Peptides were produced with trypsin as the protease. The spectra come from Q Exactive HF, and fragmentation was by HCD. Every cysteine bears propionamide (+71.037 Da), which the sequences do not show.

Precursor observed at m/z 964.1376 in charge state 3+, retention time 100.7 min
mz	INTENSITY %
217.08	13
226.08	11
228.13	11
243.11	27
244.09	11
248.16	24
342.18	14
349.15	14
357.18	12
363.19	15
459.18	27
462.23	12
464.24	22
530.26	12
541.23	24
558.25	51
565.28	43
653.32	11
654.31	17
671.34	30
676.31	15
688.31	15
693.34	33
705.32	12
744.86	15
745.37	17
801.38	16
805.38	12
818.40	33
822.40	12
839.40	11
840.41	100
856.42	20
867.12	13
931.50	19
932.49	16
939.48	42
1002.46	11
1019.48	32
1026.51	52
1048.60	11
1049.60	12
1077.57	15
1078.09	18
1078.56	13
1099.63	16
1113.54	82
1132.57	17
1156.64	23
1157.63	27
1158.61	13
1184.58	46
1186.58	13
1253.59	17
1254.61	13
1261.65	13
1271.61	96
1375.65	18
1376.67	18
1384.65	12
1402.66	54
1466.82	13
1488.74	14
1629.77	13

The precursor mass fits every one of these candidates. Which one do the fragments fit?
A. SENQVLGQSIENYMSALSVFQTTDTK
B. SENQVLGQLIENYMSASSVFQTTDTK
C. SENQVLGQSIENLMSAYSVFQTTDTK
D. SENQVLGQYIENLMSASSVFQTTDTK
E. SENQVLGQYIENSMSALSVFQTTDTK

Answer: D, SENQVLGQYIENLMSASSVFQTTDTK. Number of matched b and y ions: 13 for A, 18 for B, 13 for C, 22 for D and 17 for E.

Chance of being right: 99%
Ions assigned:
b_2 217.08
int EN-H2O 226.08
int QV 228.13
int NQ 243.11
int EN 244.09
y_2 248.16
int NQV 342.18
int GQY 349.15
int IEN 357.18
y_3 363.19
b_4 459.18
int LGQY 462.23
y_4 464.24
a_5 530.26
b_5-NH3 541.23
b_5 558.25
y_5 565.28
b_6-H2O 653.32
b_6-NH3 654.31
b_6 671.34
y_6-NH3 676.31
y_6 693.34
y_7-H2O 822.40
y_7 840.41
b_8 856.42
y_8 939.48
b_9-NH3 1002.46
b_9 1019.48
y_9 1026.51
y_10 1113.54
b_10 1132.57
y_11 1184.58
y_12 1271.61
b_12 1375.65
b_12 M+1 1376.67
y_13-H2O 1384.65
y_13 1402.66
b_13 1488.74
y_15 1629.77